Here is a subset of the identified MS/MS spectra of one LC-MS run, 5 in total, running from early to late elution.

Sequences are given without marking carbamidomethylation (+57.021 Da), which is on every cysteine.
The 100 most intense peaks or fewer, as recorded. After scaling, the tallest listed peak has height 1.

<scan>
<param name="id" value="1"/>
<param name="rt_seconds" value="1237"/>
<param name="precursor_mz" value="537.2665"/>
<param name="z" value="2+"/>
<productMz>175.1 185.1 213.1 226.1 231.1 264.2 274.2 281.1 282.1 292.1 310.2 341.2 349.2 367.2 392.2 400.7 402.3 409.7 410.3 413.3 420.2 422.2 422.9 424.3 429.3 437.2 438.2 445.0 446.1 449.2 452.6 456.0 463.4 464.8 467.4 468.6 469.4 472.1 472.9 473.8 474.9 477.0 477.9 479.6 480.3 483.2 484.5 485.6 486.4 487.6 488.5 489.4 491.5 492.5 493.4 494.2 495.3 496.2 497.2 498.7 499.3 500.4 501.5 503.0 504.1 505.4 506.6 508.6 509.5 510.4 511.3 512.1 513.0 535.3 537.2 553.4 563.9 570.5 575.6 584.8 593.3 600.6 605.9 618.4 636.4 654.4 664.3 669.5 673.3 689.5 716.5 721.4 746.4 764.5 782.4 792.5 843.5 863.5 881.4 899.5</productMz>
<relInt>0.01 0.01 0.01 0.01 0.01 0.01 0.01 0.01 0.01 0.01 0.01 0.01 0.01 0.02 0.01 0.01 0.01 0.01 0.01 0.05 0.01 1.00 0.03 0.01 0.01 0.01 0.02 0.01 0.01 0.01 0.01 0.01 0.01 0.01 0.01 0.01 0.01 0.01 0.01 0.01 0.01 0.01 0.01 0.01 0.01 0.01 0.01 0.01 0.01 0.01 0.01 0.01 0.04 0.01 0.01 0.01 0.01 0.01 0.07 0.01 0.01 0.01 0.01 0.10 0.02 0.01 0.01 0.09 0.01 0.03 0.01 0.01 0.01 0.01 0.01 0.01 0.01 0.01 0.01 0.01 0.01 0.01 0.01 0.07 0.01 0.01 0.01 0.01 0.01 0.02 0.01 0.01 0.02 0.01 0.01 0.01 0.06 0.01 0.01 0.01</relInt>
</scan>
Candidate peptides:
* ETPGADTQVR | 99%
Chemical formula: C43H72N14O18; From protein: Voltage-dependent N-type calcium channel subunit alpha-1B (Cacna1b, O55017); Precursor neutral mass: 1072.518 Da; Order not fixed by the main ion series: E1-T2, P3-A5, D6-R10
Identified fragments:
m/z 422.2: y8^2
m/z 618.4: y5
m/z 843.5: y8
m/z 413.3: y8-H2O^2
m/z 438.2: b5-H2O

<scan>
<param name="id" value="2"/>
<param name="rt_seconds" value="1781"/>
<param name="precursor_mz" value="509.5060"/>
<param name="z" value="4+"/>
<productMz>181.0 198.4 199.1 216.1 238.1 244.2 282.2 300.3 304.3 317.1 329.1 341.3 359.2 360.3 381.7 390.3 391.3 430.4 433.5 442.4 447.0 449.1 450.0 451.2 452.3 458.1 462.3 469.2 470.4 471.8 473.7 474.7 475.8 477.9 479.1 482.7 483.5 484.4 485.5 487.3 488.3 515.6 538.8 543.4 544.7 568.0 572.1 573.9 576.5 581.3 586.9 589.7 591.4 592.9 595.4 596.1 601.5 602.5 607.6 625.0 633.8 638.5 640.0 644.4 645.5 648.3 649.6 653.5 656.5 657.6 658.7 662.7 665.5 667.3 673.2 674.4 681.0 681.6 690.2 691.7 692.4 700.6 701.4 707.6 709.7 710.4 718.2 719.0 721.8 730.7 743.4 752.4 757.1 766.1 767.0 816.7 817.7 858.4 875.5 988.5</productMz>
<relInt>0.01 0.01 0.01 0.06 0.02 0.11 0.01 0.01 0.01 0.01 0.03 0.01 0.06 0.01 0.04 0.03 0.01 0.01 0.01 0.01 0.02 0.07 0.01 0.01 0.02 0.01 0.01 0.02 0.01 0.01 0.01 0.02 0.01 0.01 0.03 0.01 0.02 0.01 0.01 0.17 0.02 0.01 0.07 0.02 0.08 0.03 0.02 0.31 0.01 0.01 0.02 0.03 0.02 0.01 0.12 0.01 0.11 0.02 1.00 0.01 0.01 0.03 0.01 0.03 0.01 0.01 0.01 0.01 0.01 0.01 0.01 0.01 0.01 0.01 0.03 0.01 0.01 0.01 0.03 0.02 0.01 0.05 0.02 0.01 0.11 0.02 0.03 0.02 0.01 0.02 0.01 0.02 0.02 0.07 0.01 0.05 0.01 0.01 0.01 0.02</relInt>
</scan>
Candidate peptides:
* SQTSTADSDLKEDGIPSRK | 99%
Chemical formula: C82H139N25O35; From protein: MAP/microtubule affinity-regulating kinase 3 (Mark3, Q03141); Precursor neutral mass: 2033.995 Da; Order not fixed by the main ion series: S1-Q2, T5-D7, S8-D9, L10-I15, S17-K19
Identified fragments:
m/z 607.6: y17^3
m/z 573.9: y16^3
m/z 487.3: y4
m/z 244.2: y4^2
m/z 709.7: b14-H2O^2
m/z 601.5: y17-H2O^3
m/z 544.7: y15^3
m/z 449.1: y12^3
m/z 216.1: b2
m/z 816.7: y15^2
m/z 381.7: y10^3
m/z 390.3: y3
m/z 988.5: b10-H2O
m/z 488.3: y4 M+1
m/z 391.3: y3 M+1

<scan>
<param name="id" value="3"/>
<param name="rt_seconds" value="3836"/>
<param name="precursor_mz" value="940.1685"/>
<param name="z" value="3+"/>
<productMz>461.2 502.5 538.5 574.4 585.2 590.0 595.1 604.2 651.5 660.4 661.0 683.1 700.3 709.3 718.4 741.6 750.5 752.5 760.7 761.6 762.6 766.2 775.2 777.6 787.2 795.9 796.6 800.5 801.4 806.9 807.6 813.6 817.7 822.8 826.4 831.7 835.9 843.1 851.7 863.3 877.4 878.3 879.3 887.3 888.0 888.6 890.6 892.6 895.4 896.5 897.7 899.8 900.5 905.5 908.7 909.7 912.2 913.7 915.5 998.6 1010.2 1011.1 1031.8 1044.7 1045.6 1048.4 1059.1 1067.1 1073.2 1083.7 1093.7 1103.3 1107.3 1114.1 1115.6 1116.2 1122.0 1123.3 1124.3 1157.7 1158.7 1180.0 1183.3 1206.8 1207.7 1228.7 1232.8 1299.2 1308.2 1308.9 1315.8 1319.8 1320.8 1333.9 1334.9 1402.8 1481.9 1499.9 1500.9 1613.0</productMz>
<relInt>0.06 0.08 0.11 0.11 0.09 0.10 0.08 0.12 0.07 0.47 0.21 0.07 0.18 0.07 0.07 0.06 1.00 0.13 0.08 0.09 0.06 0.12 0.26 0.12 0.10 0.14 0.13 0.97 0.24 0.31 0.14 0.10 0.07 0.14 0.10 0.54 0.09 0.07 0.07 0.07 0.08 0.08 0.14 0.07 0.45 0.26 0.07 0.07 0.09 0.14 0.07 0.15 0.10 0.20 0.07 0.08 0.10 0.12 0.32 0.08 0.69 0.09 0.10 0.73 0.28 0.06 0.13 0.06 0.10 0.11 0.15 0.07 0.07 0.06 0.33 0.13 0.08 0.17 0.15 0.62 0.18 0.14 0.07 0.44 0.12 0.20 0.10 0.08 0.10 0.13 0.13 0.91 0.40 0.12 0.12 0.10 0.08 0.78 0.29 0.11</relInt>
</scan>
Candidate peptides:
* KKYDLESASAILPSSALEDPELGSLGK | 99%
Chemical formula: C124H204N30O44; Precursor neutral mass: 2817.484 Da; Order not fixed by the main ion series: K1-E6, S7-A10, P20-E21, G23-L25, G26-K27
Identified fragments:
m/z 750.5: y15^2
m/z 800.5: y8
m/z 1319.8: b12
m/z 1499.9: y15
m/z 1044.7: y10
m/z 1010.2: b19^2
m/z 1157.7: y11
m/z 831.7: b16^2
m/z 660.4: b12^2
m/z 888.0: b17^2
m/z 1206.8: b11
m/z 1320.8: b12 M+1
m/z 915.5: y9
m/z 806.9: y16^2
m/z 1500.9: y15 M+1
m/z 1045.6: y10 M+1
m/z 801.4: y8 M+1
m/z 1228.7: y12
m/z 1158.7: y11 M+1
m/z 1123.3: b21^2
m/z 1093.7: b10
m/z 1180.0: b22^2
m/z 795.9: b15^2
m/z 752.5: b14^2
m/z 1315.8: y13
m/z 604.2: b11^2
m/z 777.6: b6
m/z 1207.7: b11 M+1
m/z 574.4: y6
m/z 1613.0: y16
m/z 787.2: b15-H2O^2 or b22^3
m/z 1402.8: y14
m/z 1308.2: b25^2
m/z 1299.2: b25-H2O^2
m/z 709.3: b13^2
m/z 741.6: y15-H2O^2
m/z 461.2: y5
m/z 1114.1: b21-H2O^2

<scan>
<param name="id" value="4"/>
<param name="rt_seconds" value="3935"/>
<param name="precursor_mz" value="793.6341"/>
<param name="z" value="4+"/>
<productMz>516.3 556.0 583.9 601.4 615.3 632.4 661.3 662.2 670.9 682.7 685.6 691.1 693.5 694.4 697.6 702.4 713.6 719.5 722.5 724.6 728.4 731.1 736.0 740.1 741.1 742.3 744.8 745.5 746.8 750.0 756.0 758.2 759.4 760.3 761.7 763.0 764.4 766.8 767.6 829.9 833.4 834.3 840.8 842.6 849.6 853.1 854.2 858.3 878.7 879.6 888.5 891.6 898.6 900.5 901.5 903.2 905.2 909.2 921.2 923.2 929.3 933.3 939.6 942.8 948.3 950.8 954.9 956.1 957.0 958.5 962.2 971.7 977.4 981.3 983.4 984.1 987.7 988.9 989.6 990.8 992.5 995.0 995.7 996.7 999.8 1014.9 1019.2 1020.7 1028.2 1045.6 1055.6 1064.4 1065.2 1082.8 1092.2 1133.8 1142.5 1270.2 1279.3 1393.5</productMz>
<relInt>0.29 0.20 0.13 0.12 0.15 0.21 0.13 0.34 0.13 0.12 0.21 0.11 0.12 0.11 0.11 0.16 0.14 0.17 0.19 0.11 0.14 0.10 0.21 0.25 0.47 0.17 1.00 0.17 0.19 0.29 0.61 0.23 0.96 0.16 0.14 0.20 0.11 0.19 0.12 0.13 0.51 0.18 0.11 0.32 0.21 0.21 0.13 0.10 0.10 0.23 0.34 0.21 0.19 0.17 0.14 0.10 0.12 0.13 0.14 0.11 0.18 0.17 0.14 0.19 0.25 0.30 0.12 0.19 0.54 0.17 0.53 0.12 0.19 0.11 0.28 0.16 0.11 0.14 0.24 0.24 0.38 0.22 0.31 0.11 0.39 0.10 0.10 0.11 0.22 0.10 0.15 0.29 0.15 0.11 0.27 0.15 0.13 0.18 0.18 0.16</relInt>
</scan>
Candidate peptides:
* GLDPNYHDSDSGETPLTLAAQTEGSVEVIR | 99%
Chemical formula: C134H211N37O52; Precursor neutral mass: 3170.507 Da; Order not fixed by the main ion series: G1-S11, G12-T14, P15-T17, E27-R30
Identified fragments:
m/z 744.8: b14^2
m/z 759.4: y7
m/z 957.0: b18^2
m/z 992.5: b19^2
m/z 888.5: y8
m/z 842.6: y16^2
m/z 516.3: y4
m/z 1092.2: b21^2
m/z 989.6: y9
m/z 1028.2: b20^2
m/z 1279.3: b25^2
m/z 900.5: b17^2
m/z 760.3: y7 M+1
m/z 702.4: y6
m/z 615.3: y5
m/z 1142.5: b22^2
m/z 601.4: b11^2

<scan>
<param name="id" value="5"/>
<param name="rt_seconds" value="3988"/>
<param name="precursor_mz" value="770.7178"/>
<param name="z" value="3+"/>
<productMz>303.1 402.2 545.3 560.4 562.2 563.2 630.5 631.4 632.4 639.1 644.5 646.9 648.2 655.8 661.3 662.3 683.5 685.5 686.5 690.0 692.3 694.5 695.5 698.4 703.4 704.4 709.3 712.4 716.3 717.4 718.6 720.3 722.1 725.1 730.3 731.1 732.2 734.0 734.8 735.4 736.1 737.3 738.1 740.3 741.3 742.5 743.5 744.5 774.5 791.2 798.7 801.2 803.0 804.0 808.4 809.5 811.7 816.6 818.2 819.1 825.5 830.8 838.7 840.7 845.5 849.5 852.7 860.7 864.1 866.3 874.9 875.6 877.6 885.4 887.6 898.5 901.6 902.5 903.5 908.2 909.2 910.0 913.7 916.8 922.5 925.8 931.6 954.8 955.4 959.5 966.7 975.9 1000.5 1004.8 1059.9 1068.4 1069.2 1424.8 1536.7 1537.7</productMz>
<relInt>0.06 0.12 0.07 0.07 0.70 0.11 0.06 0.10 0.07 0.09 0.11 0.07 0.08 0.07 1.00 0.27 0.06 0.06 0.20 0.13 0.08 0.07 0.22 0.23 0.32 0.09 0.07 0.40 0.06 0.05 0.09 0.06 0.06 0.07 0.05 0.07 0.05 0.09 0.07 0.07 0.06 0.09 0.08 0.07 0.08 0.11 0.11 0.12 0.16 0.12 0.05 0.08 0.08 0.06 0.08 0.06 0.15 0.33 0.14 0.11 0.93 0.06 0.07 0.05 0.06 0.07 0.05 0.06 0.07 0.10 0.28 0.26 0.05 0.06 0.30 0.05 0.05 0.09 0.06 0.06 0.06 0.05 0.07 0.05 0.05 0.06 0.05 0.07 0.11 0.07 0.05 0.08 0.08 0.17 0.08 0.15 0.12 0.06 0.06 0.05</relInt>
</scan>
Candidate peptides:
* FTEQEHPDYYLLLVCVQR | 99%
Chemical formula: C105H156N26O31S; Precursor neutral mass: 2309.132 Da; Order not fixed by the main ion series: F1-Y10
Identified fragments:
m/z 661.3: y5
m/z 825.5: b13^2
m/z 562.2: y4
m/z 712.4: b11^2
m/z 816.6: b13-H2O^2
m/z 703.4: b11-H2O^2
m/z 887.6: y7
m/z 874.9: b14^2
m/z 662.3: y5 M+1
m/z 1004.8: b16^2
m/z 774.5: y6
m/z 1068.4: b17^2
m/z 402.2: y3
m/z 955.4: b15^2
m/z 563.2: y4 M+1
m/z 1059.9: b17-NH3^2 or b17-H2O^2
m/z 1000.5: y8
m/z 1536.7: b12
m/z 303.1: y2
m/z 1537.7: b12 M+1

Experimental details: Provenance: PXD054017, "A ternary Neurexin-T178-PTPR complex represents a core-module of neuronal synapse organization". Species listed for the study: Mus musculus and Rattus norvegicus. Multi-epitope affinity purifications with many antibodies against synaptic proteins, using solubilized mouse brain membranes, were analysed by label-free MS to map trans-synaptic protein networks; IgG and target-knockout APs serve as negative controls. Knockdown of the tetraspanin T178B in cultured neurons tested its role in the Neurexin-T178-PTPR core module. Enzyme used for proteolysis: trypsin. These are CID spectra. Fragment masses are of low resolution, good to about 0.5 m/z.